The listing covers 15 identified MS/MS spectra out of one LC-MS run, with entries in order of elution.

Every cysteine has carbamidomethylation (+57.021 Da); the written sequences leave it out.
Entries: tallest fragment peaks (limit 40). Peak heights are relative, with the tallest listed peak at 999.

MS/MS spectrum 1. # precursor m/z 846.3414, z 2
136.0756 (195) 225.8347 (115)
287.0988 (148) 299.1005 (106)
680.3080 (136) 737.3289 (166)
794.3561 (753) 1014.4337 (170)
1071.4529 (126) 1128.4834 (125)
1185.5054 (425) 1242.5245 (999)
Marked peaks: y8 at 680.3080, y9 +G at 737.3289, y10 +G at 794.3561, y12 +GY at 1014.4337, y13 +G at 1071.4529, y14 +G at 1128.4834, y15 +G at 1185.5054, y16 +G at 1242.5245, b4 at 287.0988, imm(Y) at 136.0756
Proposed peptide: DGGGYGGGGGYGGGGGYGGGR (fairly confident, 90%)
Matched intensity: 94%
Cleavages seen: 9 of 20
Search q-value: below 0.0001
Species: Solanum lycopersicum
Measured neutral mass: 1690.668 Da
Order taken from the database: D1-G4, G10-Y11, G14-R21

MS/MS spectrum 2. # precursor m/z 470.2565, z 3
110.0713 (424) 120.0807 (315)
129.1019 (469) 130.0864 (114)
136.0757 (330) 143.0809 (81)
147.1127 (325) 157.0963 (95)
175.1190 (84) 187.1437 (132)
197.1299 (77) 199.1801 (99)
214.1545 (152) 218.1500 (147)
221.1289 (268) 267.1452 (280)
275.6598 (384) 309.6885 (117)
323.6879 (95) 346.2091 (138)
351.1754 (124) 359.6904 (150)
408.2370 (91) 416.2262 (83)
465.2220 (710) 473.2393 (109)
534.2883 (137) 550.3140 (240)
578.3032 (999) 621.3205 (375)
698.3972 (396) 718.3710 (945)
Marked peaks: y1 +K at 147.1127, y2 +A at 218.1500, y4 +GA at 346.2091, y6 +ST at 534.2883, y7 +S at 621.3205, y8 +P at 718.3710, y8(2+) at 359.6904, y9(2+) +I at 416.2262, b2 +AA at 143.0809, b4 +AH at 351.1754, b5 +N at 465.2220, b6 +I at 578.3032, y1-H2O at 129.1019, y1-NH3 at 130.0864, b10-NH3(2+) at 473.2393, imm(H) at 110.0713
Proposed peptide: AAAHNIIPSSTGAAK (confident, 99%)
Matched intensity: 63%
Cleavages seen: 10 of 14
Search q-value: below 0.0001
Measured neutral mass: 1407.748 Da
Order taken from the database: A3-H4, S10-T11, G12-A13

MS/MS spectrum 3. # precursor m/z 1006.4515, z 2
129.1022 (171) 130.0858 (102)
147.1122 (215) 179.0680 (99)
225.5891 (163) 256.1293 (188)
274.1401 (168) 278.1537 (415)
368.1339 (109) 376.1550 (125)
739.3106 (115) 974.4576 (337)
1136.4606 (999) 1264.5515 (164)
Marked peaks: y1 +K at 147.1122, y2 +M at 278.1537, y9 at 1136.4606, y10 +K at 1264.5515, b3 +SSV at 274.1401, y1-H2O at 129.1022, y1-NH3 at 130.0858, y3-NH3 at 376.1550, b3-H2O at 256.1293, precursor-CH4SO(2+) at 974.4576
Proposed peptide: SSVLM[Oxidation]DVKPWDDETDMK (fairly confident, 90%)
Matched intensity: 86%
Cleavages seen: 5 of 16
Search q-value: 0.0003
Measured neutral mass: 2010.888 Da
Order taken from the database: S1-V3, L4-V7, P9-D15

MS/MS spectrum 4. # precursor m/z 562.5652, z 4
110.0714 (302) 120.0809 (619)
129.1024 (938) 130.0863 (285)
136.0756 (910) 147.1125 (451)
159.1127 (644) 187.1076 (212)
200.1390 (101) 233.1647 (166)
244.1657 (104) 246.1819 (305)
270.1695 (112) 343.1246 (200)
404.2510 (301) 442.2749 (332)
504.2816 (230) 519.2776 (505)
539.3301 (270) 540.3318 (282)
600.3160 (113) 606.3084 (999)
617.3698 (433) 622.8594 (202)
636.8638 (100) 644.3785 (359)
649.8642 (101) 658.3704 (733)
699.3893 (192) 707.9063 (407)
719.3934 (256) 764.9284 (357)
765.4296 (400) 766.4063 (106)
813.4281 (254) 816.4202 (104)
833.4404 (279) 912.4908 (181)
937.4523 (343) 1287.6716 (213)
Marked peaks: y1 +K at 147.1125, y2 +V at 246.1819, y3(2+) +A at 159.1127, y4 +S at 404.2510, y5 +D at 519.2776, y6 +S at 606.3084, y7 +L at 719.3934, y8 +N at 833.4404, y15(2+) at 766.4063, b4 at 504.2816, b5 +L at 617.3698, b11(2+) at 622.8594, b12(2+) +A at 658.3704, b13(2+) +V at 707.9063, b14(2+) +N at 764.9284, y1-H2O at 129.1024, y1-NH3 at 130.0863, b12-NH3(2+) at 649.8642, b13-NH3(2+) at 699.3893, int(VS) at 187.1076, imm(F) at 120.0809, b14(2+) M+1 at 765.4296
Proposed peptide: KLDFLVSSRPTAVNLSDSAVK (confident, 99%)
Matched intensity: 67%
Cleavages seen: 13 of 20
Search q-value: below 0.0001
Species: Solanum lycopersicum
Measured neutral mass: 2246.232 Da
Order taken from the database: K1-F4, S7-T11

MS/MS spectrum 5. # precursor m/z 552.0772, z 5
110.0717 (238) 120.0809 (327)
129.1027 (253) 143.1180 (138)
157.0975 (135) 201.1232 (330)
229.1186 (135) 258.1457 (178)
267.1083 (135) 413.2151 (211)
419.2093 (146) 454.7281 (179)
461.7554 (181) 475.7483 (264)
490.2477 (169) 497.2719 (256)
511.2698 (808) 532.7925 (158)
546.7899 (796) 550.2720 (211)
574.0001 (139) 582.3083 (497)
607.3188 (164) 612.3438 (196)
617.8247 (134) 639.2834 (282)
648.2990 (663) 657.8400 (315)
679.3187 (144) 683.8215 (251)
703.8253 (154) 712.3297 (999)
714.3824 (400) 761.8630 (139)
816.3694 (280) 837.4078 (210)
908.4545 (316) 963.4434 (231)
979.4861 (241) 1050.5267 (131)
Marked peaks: y3 +HEK at 413.2151, y4 +H at 550.2720, y5 +E at 679.3187, y6 +H at 816.3694, y7 +F at 963.4434, y11(2+) at 648.2990, y12(2+) +A at 683.8215, y13(2+) +G at 712.3297, y14(2+) +V at 761.8630, b8(2+) at 475.7483, b9(2+) +A at 511.2698, b10(2+) +A at 546.7899, b11(2+) +A at 582.3083, b12(2+) +A at 617.8247, y1-H2O at 129.1027, y2-H2O at 258.1457, y13-NH3(2+) at 703.8253, int(VG) at 157.0975, int(HE) at 267.1083, imm(H) at 110.0717, imm(F) at 120.0809
Proposed peptide: HKIEEEIAAAAAVGAGGFAFHEHHEK (fairly confident, 95%)
Matched intensity: 63%
Cleavages seen: 13 of 25
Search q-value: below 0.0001
Species: Solanum lycopersicum
Measured neutral mass: 2755.350 Da
Order taken from the database: H1-A8, G16-A19, H24-K26

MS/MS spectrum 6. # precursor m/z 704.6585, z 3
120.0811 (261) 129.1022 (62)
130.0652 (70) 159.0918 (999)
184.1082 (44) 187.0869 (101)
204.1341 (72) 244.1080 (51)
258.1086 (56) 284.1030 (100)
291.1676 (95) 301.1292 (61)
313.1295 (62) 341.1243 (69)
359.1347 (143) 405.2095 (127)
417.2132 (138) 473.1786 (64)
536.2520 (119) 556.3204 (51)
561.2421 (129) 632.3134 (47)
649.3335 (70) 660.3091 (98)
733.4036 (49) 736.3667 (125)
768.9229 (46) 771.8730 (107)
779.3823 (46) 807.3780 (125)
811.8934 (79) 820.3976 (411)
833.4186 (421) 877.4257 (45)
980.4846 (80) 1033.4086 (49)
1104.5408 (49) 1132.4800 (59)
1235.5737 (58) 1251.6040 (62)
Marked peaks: y2 +GK at 204.1341, y3 +S at 291.1676, y4 +N at 405.2095, y5 +M at 536.2520, y6 +L at 649.3335, y7 +S at 736.3667, y8 +P at 833.4186, y8(2+) at 417.2132, y9 +F at 980.4846, y12 +GDV at 1251.6040, y15(2+) +PGH at 771.8730, y16(2+) +P at 820.3976, y17(2+) +N at 877.4257, b3 +DGW at 359.1347, b4 +N at 473.1786, b10 at 1033.4086, b11 +V at 1132.4800, y1-H2O at 129.1022, y6-NH3 at 632.3134, b3-H2O at 341.1243, int(GW) at 244.1080, int(WN) at 301.1292, int(PPGHGD) at 561.2421, imm(F) at 120.0811, imm(W) at 159.0918
Proposed peptide: DGWNPPGHGDVFPSLMNSGK (confident, 99%)
Matched intensity: 79%
Cleavages seen: 13 of 19
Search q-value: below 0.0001
Species: Solanum lycopersicum
Measured neutral mass: 2110.954 Da
Order taken from the database: D1-W3, P6-H8, G9-D10, G19-K20

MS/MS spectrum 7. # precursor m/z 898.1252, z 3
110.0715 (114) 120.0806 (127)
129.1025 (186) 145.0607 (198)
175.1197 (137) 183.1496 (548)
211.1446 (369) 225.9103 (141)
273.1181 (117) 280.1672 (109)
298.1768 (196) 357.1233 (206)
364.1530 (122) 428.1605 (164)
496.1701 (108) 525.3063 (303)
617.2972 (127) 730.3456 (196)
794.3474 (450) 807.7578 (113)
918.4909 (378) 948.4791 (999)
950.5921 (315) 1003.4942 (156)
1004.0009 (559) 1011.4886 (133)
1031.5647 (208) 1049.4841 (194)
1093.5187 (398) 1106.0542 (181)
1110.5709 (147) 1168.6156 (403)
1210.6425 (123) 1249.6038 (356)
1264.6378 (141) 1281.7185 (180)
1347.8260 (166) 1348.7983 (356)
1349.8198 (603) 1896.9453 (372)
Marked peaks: y9 at 918.4909, y10 +L at 1031.5647, y11 +H at 1168.6156, y12 +L at 1281.7185, y18(2+) at 948.4791, y23(2+) at 1210.6425, b2 +SG at 145.0607, b3 +Q at 273.1181, y1-H2O at 129.1025, y19-H2O(2+) at 1003.4942, y19-NH3(2+) at 1004.0009, b11-NH3 at 1049.4841, b25-H2O(2+) at 1264.6378, int(PLS-H2O) at 280.1672, int(PLS) at 298.1768, int(PLSVQ) at 525.3063, imm(H) at 110.0715
Proposed peptide: SGQPLSVQPGDDMVLHLSQASLGEVK (fairly confident, 90%)
Matched intensity: 44%
Cleavages seen: 7 of 25
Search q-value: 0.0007
Species: Solanum lycopersicum
Measured neutral mass: 2691.354 Da
Order taken from the database: S1-G2, P4-Q8, P9-V14, S18-K26

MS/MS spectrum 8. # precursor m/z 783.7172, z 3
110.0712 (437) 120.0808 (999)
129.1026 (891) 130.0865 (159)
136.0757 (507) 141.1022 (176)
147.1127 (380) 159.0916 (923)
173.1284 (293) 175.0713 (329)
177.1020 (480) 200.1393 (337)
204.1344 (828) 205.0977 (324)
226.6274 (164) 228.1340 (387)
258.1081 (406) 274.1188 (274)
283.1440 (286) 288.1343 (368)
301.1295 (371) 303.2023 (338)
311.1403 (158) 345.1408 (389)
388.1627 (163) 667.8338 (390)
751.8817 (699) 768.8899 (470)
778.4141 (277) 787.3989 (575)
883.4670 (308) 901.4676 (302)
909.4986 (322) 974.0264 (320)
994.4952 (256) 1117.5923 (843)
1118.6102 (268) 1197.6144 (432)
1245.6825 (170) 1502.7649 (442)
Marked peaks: y1 +K at 147.1127, y2 +G at 204.1344, y3 +V at 303.2023, y8 at 883.4670, y10 +WQ at 1197.6144, y11(2+) +H at 667.8338, y13 +PA at 1502.7649, y13(2+) at 751.8817, y14(2+) +A at 787.3989, b2 +SS at 175.0713, y1-H2O at 129.1026, y1-NH3 at 130.0865, y9-NH3 at 994.4952, b3-H2O at 258.1081, b4-H2O at 345.1408, int(FG-CO) at 177.1020, int(NI-CO) at 200.1393, int(FG) at 205.0977, int(NI) at 228.1340, int(SW) at 274.1188, int(WN) at 301.1295, int(SWN) at 388.1627, imm(H) at 110.0712, imm(F) at 120.0808, imm(W) at 159.0916
Proposed peptide: SSTSWNIAPAHWQFGQTFVGK (fairly confident, 90%)
Matched intensity: 70%
Cleavages seen: 9 of 20
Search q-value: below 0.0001
Species: Solanum lycopersicum
Measured neutral mass: 2348.130 Da
Order taken from the database: T3-I7, P9-A10, W12-Q13, F14-F18

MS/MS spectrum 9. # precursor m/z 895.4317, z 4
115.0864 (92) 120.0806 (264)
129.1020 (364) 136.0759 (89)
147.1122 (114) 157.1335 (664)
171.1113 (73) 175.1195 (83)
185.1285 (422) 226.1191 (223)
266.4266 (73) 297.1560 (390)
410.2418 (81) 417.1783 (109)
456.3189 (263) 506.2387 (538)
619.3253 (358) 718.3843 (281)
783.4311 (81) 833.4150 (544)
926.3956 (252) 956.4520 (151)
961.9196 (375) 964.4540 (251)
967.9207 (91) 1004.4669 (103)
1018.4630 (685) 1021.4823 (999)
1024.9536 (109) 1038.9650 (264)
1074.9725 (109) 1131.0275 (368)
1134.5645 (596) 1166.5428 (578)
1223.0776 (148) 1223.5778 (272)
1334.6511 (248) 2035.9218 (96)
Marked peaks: y1 +K at 147.1122, y4 +CQA at 506.2387, y5 +I at 619.3253, y6 +V at 718.3843, y7 +D at 833.4150, y8 +M at 964.4540, y9 +G at 1021.4823, y10 +L at 1134.5645, b2 +AI at 185.1285, b9 at 956.4520, b17(2+) at 961.9196, b18 +I at 2035.9218, b18(2+) at 1018.4630, b20(2+) +PQ at 1131.0275, b21(2+) +A at 1166.5428, b22(2+) +I at 1223.0776, y1-H2O at 129.1020, y9-NH3 at 1004.4669, a2 at 157.1335, int(LG) at 171.1113, int(PQ) at 226.1191, int(PQA) at 297.1560, int(IPQA) at 410.2418, int(LGMD) at 417.1783, imm(F) at 120.0806, b22(2+) M+1 at 1223.5778
Proposed peptide: AIVDSGFEHPSEVQHECIPQAILGMDVICQAK (fairly confident, 90%)
Matched intensity: 84%
Cleavages seen: 14 of 31
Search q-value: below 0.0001
Measured neutral mass: 3577.698 Da
Order taken from the database: A1-I2, V3-H9, P10-C17, P19-Q20, C29-A31

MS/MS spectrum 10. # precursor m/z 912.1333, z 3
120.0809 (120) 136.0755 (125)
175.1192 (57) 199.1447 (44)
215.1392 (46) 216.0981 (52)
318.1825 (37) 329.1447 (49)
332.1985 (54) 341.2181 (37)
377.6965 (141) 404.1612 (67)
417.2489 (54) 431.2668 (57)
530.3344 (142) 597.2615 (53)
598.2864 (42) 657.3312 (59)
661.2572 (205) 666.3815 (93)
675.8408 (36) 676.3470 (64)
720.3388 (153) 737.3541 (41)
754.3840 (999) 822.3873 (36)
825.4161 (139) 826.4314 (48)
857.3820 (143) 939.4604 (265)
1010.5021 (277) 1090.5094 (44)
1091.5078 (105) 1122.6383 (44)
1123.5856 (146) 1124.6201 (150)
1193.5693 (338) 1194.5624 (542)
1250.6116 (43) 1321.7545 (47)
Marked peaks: y1 +R at 175.1192, y5 at 657.3312, y6 +P at 754.3840, y6(2+) at 377.6965, y7 +A at 825.4161, y8 +N at 939.4604, y9 +A at 1010.5021, y10 +L at 1123.5856, y24(3+) at 826.4314, b4 at 329.1447, b7 +M[Oxidation]GQ at 661.2572, b9 +PV at 857.3820, y6-NH3 at 737.3541, b7-CH4SO at 597.2615, int(TL) at 215.1392, int(AM[Oxidation]GQ) at 404.1612
Proposed peptide: DAAAM[Oxidation]GQPVPISTLATALANAPPEQQR (fairly confident, 90%)
Matched intensity: 53%
Cleavages seen: 11 of 26
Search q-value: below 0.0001
Species: Solanum lycopersicum
Measured neutral mass: 2733.378 Da
Order taken from the database: D1-A3, M5-Q7, P8-V9, P10-A17, P23-Q26

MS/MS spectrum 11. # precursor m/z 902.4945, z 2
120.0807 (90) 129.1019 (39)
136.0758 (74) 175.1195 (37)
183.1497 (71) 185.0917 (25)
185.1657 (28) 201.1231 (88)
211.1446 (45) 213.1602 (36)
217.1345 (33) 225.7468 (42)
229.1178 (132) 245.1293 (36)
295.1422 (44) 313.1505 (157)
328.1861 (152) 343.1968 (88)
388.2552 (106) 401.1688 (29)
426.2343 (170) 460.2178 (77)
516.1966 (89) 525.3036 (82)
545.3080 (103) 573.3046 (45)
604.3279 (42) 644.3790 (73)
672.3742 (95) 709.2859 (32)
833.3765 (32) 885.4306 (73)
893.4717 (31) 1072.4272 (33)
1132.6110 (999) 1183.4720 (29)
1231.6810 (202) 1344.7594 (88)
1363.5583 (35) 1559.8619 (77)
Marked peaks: y1 +R at 175.1195, y10 at 1132.6110, y11 +V at 1231.6810, y12 +L at 1344.7594, y14 +SQ at 1559.8619, b2 +FP at 245.1293, b4 +SQ at 460.2178, b5 +L at 573.3046, b6 +V at 672.3742, a2 at 217.1345, a5 at 545.3080, a6 at 644.3790, int(PS) at 185.0917, int(LV-CO) at 185.1657, int(SL) at 201.1231, int(LV) at 213.1602, int(PSQ-H2O) at 295.1422, int(PSQ) at 313.1505, int(PSQL) at 426.2343, int(PSQLV) at 525.3036, imm(F) at 120.0807
Proposed peptide: FPSQLVPAFNSSLQLR (fairly confident, 90%)
Matched intensity: 69%
Cleavages seen: 5 of 15
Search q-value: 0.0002
Species: Solanum lycopersicum
Measured neutral mass: 1802.974 Da
Order taken from the database: F1-P2, S3-Q4, P7-L15

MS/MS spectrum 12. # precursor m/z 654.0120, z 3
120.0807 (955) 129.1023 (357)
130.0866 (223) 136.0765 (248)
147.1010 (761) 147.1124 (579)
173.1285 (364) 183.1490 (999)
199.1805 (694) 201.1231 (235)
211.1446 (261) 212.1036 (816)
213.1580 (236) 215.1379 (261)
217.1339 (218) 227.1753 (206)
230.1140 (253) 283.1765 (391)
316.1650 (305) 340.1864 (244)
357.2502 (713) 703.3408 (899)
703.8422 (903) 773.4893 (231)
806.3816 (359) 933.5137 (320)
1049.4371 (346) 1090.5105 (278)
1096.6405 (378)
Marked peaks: y1 +K at 147.1124, y3 +PI at 357.2502, y7 at 806.3816, y9 +FH at 1090.5105, y12(2+) +PFA at 703.3408, b3 +GAT at 230.1140, y1-H2O at 129.1023, y1-NH3 at 130.0866, b3-H2O at 212.1036, int(PFA) at 316.1650, imm(F) at 120.0807, y12(2+) M+1 at 703.8422
Proposed peptide: GATVLLPFAFHCTGMPIK (fairly confident, 90%)
Matched intensity: 51%
Cleavages seen: 6 of 17
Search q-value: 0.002
Species: Solanum lycopersicum
Measured neutral mass: 1959.014 Da
Order taken from the database: G1-T3, V4-L6, P7-A9, F10-H11, C12-M15, P16-I17

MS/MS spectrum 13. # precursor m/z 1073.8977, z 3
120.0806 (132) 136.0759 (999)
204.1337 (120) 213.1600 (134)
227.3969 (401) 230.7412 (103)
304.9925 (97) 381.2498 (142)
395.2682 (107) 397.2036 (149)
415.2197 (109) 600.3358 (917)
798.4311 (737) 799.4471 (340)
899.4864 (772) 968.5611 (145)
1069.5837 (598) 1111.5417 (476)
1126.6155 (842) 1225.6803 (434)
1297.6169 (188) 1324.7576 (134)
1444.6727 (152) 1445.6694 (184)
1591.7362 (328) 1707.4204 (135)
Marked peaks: y2 +GK at 204.1337, y6 at 600.3358, y8 +PT at 798.4311, y9 +T at 899.4864, y11 +GI at 1069.5837, y12 +G at 1126.6155, y13 +V at 1225.6803, y14 +V at 1324.7576, b2 +VL at 213.1600, b9 at 968.5611, b4-H2O at 395.2682, int(SVLD) at 415.2197, imm(Y) at 136.0759
Proposed peptide: VLLSVLDEVGGSEDGYYVVVGGITPTPLGEGK (fairly confident, 90%)
Matched intensity: 68%
Cleavages seen: 10 of 31
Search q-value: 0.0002
Species: Solanum lycopersicum
Measured neutral mass: 3218.671 Da
Order taken from the database: V1-L2, L3-V9, G10-V18, G22-I23, P25-T26, P27-E30, G31-K32

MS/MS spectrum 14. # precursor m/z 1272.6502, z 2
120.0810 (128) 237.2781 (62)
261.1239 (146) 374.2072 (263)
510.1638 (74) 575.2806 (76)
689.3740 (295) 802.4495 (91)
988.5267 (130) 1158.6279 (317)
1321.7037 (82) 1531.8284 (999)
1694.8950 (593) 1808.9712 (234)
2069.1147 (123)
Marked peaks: y6 at 689.3740, y9 +GEL at 988.5267, y11 +GL at 1158.6279, y12 +Y at 1321.7037, y14 +PL at 1531.8284, y15 +Y at 1694.8950, int(PY) at 261.1239, int(PYI) at 374.2072, imm(F) at 120.0810
Proposed peptide: FQGGSPYIYPLYGLGELPQAFAR (fairly confident, 90%)
Matched intensity: 82%
Cleavages seen: 6 of 22
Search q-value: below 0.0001
Measured neutral mass: 2543.286 Da
Order taken from the database: F1-I8, P10-L11, G13-L14, G15-L17, P18-R23

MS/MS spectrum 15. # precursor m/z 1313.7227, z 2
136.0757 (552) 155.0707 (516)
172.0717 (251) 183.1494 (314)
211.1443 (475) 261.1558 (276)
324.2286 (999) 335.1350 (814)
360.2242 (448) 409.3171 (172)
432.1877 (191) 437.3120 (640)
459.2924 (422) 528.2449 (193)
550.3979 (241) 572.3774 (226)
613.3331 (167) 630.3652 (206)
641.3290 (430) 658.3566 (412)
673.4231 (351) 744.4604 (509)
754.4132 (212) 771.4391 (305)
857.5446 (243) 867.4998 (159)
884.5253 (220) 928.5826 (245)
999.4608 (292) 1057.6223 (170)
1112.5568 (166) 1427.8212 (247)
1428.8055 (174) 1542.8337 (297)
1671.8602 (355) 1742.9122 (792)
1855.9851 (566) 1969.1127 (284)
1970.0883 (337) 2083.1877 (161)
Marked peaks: y2 +NK at 261.1558, y3 +V at 360.2242, y4 +V at 459.2924, y5 +L at 572.3774, y6 +T at 673.4231, y7 +A at 744.4604, y8 +L at 857.5446, y9 +A at 928.5826, y10 +E at 1057.6223, y13 +IEQ at 1427.8212, y14 +D at 1542.8337, y16 +AE at 1742.9122, y17 +I at 1855.9851, b2 +NG at 172.0717, b3 +Y at 335.1350, b4 +P at 432.1877, b6 +IL at 658.3566, b7 +I at 771.4391, b8 +I at 884.5253, b5-NH3 at 528.2449, b6-NH3 at 641.3290, b7-NH3 at 754.4132, b8-NH3 at 867.4998, a6 at 630.3652, int(PI-CO) at 183.1494, int(PI) at 211.1443, int(PIL) at 324.2286, int(PILI) at 437.3120, int(PILII) at 550.3979, imm(Y) at 136.0757
Proposed peptide: NGYPILIIAEDIEQEALATLVVNK (confident, 99%)
Matched intensity: 81%
Cleavages seen: 17 of 23
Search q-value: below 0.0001
Species: Solanum lycopersicum
Measured neutral mass: 2625.431 Da
Order taken from the database: N1-G2, A9-E10, I12-Q14, N23-K24

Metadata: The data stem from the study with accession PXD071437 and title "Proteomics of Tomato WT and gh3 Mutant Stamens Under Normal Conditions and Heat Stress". Organism of origin: Solanum lycopersicum. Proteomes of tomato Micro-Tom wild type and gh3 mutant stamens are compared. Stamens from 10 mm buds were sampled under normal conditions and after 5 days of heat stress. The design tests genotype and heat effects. Stamens ground, lysed in SDT buffer, FASP tryptic digestion, nano-UPLC coupled to Q Exactive Plus orbitrap mass spectrometer. Sample conditions: strain: Micro-Tom; material: stamens from 10 mm floral buds. The protease used was trypsin.